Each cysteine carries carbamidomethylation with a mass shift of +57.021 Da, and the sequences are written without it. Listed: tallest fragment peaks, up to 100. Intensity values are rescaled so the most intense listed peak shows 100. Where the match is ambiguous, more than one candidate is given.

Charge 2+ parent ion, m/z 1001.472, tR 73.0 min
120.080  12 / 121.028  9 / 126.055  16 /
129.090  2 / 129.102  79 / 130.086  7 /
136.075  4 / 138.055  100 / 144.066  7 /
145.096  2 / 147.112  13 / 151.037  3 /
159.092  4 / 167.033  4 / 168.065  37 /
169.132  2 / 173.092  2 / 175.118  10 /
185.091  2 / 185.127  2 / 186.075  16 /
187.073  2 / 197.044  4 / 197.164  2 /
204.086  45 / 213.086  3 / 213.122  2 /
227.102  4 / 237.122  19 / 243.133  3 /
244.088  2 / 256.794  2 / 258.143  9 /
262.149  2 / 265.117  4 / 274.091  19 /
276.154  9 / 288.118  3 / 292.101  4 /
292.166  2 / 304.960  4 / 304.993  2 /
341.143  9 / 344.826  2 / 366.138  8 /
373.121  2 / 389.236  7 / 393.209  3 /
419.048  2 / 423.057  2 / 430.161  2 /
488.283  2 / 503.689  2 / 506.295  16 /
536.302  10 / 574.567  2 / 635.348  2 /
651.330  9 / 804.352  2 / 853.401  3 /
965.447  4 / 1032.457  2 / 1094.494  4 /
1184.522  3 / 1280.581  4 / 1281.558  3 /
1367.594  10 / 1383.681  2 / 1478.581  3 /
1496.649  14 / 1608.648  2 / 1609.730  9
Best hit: TYKIESWENAEDFLEK, probability 99%
PTMs: none
Theoretical neutral mass: 2000.9367 Da
Explained intensity: 40%
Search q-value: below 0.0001
Source protein: Nucleolar GTP-binding protein 2 (Gnl2, Q99LH1)
Location: 409-424
Measured neutral mass: 2000.929 Da
Residues the ladder does not order: T1-Y2, N9-E11
Peak annotations: 120.080 F immonium; 129.102 y1-H2O; 130.086 y1-NH3; 136.075 Y immonium; 147.112 y1; 159.092 W immonium; 237.122 a2; 258.143 y2-H2O; 265.117 b2; 276.154 y2; 389.236 y3; 393.209 b3; 488.283 b4-H2O; 506.295 b4; 536.302 y4; 651.330 y5; 965.447 y8; 1094.494 y9; 1280.581 y10; 1367.594 y11; 1496.649 y12; 1609.730 y13

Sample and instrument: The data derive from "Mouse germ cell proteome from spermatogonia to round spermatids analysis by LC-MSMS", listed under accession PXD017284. Source species: Mus musculus. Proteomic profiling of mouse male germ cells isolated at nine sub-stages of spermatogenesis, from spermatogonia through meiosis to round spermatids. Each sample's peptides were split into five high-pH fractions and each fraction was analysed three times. Recorded for this sample: material: male germ cells; fraction: fraction 1. The protease here was trypsin. These are HCD spectra acquired on Q Exactive HF.